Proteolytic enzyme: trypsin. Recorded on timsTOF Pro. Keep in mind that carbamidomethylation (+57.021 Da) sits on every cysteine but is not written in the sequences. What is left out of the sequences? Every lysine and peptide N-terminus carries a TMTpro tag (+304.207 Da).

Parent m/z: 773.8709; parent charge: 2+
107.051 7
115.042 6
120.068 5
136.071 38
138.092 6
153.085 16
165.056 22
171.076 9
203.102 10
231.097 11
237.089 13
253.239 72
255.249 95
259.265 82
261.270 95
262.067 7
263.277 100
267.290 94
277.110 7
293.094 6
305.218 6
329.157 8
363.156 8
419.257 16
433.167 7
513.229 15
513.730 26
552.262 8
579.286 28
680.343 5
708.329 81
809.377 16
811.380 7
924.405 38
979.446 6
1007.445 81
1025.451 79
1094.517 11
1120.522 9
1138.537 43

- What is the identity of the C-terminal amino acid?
  Tyrosine (Y)

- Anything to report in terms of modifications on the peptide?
  No, nothing to report.

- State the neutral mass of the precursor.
  1545.727 Da, i.e. (m/z − 1.00728) × 2.

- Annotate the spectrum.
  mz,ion
419.257,b(1)
579.286,b(2)
708.329,b(3)
809.377,b(4)
924.405,b(5)
1007.445,b(6)-H2O
1025.451,b(6)
1120.522,b(7)-H2O
1138.537,b(7)

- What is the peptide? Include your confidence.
  NCETDTLINY 99%

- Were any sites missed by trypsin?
  Zero missed sites.